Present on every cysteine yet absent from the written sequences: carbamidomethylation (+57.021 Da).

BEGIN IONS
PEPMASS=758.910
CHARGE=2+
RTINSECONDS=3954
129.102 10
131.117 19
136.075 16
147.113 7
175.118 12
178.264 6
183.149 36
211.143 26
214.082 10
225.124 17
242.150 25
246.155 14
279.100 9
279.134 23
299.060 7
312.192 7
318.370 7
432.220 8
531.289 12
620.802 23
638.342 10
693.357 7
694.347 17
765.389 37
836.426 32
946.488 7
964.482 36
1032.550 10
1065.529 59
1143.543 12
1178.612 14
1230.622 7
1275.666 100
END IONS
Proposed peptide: LQPLTQAAYVGEAR (0.99)
Mods: none | Cleavages seen: 11 of 13 | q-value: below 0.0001 | From protein: Programmed cell death protein 7 (PDCD7, Q8N8D1)
Fragment ions: 136.075 = imm(Y); 175.118 = y1; 183.149 = internal-PL-CO; 211.143 = internal-PL; 225.124 = b2-NH3; 242.150 = b2; 246.155 = y2; 312.192 = internal-PLT; 432.220 = y4; 531.289 = y5; 638.342 = y12²⁺; 693.357 = y13-H2O²⁺; 694.347 = y6; 765.389 = y7; 836.426 = y8; 964.482 = y9; 1065.529 = y10; 1178.612 = y11; 1275.666 = y12

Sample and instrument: The specimen is from Homo sapiens. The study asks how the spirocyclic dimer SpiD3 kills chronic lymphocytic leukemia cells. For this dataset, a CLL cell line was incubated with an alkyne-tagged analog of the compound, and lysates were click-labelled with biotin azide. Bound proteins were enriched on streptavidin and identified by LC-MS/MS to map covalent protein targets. The sample: strain: OSU-CLL; material: cells; treatment: alkyne-tagged analog 19; time: 2 h; extract: click-chemistry biotin azide streptavidin pull-down, tryptic digest. The sample was digested using trypsin. The instrument was Orbitrap Fusion Lumos, and the fragmentation method was HCD.